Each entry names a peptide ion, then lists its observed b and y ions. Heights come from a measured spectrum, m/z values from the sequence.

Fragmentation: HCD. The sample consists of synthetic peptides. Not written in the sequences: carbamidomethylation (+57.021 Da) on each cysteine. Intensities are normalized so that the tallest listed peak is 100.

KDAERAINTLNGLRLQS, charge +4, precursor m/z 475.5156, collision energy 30
mass: 106.05 height: 14 id: y1
mass: 234.11 height: 1 id: y2
mass: 244.13 height: 2 id: b2
mass: 333.85 height: 4 id: b9^3
mass: 336.18 height: 1 id: b6^2
mass: 392.72 height: 7 id: b7^2
mass: 394.22 height: 1 id: y7^2
mass: 428.56 height: 1 id: b12^3
mass: 449.74 height: 27 id: b8^2
mass: 466.26 height: 2 id: b13^3
mass: 500.26 height: 100 id: b9^2
mass: 503.29 height: 9 id: y4
mass: 518.29 height: 5 id: b14^3
mass: 555.98 height: 5 id: b15^3
mass: 556.81 height: 14 id: b10^2
mass: 598.67 height: 7 id: b16^3
mass: 613.83 height: 1 id: b11^2
mass: 616.38 height: 4 id: y5
mass: 642.34 height: 4 id: b12^2
mass: 673.40 height: 16 id: y6
mass: 784.43 height: 2 id: b7
mass: 787.44 height: 45 id: y7
mass: 833.47 height: 3 id: b15^2
mass: 898.47 height: 2 id: b8
mass: 999.52 height: 1 id: b9